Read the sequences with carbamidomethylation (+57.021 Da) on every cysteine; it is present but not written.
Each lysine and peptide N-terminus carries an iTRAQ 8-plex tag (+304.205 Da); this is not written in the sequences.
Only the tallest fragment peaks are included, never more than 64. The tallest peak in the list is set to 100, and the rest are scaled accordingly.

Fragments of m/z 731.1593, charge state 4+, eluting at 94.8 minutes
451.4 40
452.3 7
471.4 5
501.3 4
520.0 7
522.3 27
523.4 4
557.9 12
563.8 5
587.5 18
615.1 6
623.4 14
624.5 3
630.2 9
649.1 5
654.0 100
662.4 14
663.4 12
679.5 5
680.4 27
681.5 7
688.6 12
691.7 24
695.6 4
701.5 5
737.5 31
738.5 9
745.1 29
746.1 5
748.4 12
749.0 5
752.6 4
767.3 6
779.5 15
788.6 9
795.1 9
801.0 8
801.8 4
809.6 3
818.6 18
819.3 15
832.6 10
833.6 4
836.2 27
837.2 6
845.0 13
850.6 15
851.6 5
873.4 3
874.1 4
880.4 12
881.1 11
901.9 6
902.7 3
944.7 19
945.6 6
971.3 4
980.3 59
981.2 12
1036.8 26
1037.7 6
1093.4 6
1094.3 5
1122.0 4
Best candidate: DGADIHSDLFISIAQAILGGTAK
Assignment confidence: confident, 99%
Mods: only the fixed ones
Elemental formula: C116[13C]14H213N33[15N]2O40
Calculated monoisotopic mass: 2920.6119 Da
Mass error: -1.3 ppm
Bonds covered: 13 of 22
Residues the ladder does not order: D1-F10
Fragment assignments: y1 at 451.4; y1 isotope at 452.3; y2 at 522.3; y2 isotope at 523.4; y3 at 623.4; y3 isotope at 624.5; y4-H2O at 662.4; y4 at 680.4; y4 isotope at 681.5; b10++ at 688.6; y5 at 737.5; y5 isotope at 738.5; b11++ at 745.1; b12-H2O++ at 779.5; b12++ at 788.6; y6-H2O at 832.6; b13-H2O++ at 836.2; b13++ at 845.0; y6 at 850.6; y6 isotope at 851.6; b14++ at 880.4; b15++ at 944.7; b16++ at 980.3; b17++ at 1036.8

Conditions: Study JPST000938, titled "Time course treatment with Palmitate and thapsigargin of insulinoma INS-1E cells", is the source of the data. The sample is from Rattus rattus. Sample conditions: material: INS-1E insulinoma cells; strain: INS-1E. Cleaved with trypsin. The mass spectrometer used was LTQ Orbitrap Velos, with CID as the fragmentation method. Expect fragment mass errors of up to 0.5 m/z.